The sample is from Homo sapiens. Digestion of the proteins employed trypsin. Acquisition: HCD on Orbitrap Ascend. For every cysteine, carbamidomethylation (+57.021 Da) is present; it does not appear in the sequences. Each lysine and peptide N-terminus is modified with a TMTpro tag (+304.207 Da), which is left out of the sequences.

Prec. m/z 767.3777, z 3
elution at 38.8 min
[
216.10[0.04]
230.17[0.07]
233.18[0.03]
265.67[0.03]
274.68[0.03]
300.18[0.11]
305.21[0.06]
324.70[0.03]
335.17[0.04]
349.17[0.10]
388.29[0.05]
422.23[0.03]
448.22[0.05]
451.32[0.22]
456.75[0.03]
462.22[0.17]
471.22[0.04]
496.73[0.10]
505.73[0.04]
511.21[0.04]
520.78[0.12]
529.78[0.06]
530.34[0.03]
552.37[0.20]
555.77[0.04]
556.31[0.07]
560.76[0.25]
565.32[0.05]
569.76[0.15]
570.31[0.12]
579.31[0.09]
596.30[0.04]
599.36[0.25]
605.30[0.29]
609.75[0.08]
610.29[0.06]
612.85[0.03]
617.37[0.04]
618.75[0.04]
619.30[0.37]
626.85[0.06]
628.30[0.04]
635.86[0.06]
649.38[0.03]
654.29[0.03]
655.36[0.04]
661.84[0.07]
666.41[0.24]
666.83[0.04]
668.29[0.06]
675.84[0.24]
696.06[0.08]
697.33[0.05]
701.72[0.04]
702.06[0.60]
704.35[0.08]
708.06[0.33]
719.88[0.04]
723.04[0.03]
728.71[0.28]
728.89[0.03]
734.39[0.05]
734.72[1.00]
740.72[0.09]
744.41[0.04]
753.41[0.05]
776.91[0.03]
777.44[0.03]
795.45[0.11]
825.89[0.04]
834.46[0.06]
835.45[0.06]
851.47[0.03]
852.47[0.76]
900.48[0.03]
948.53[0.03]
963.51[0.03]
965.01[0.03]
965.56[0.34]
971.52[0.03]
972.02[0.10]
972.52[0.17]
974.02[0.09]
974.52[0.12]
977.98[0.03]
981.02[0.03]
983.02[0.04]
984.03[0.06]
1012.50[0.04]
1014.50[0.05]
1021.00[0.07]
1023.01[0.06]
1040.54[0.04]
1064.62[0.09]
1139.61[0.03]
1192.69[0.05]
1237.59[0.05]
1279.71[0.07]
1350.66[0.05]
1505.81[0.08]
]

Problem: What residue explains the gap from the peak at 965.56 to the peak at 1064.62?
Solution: The interval measures 99.06 and matches valine (V), residue mass 99.07.

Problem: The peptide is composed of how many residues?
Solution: Number of residues: 14.

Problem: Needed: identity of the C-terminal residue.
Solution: Lysine [K].

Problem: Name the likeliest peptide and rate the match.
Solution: S(+79.97)RS(+79.97)PESQVIGENTK
P(correct): 99%
Could also be: none

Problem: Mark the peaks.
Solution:
216.10,int SQ
265.67,b2-H3PO4++
305.21,whole tag
324.70,y3-H2O++
349.17,b3-H3PO4++
451.32,y1
462.22,b5-H3PO4++
505.73,b6-H3PO4++
511.21,b5++
530.34,b2-H3PO4
552.37,y2
569.76,b7-H3PO4++
609.75,b7-H2O++
618.75,b7++
619.30,b8-H3PO4++
649.38,y3-NH3
666.41,y3
668.29,b8++
675.84,b9-H3PO4++
697.33,b3-H3PO4
704.35,b10-H3PO4++
734.72,precursor-H3PO4+++
744.41,y11-H2O++
753.41,y11++
777.44,y4-H2O
795.45,y4
825.89,b12-H3PO4++
834.46,y5-H2O
835.45,y5-NH3
852.47,y5
948.53,y6-NH3
965.56,y6
1064.62,y7
1192.69,y8
1237.59,b8-H3PO4
1279.71,y9
1350.66,b9-H3PO4
1505.81,y11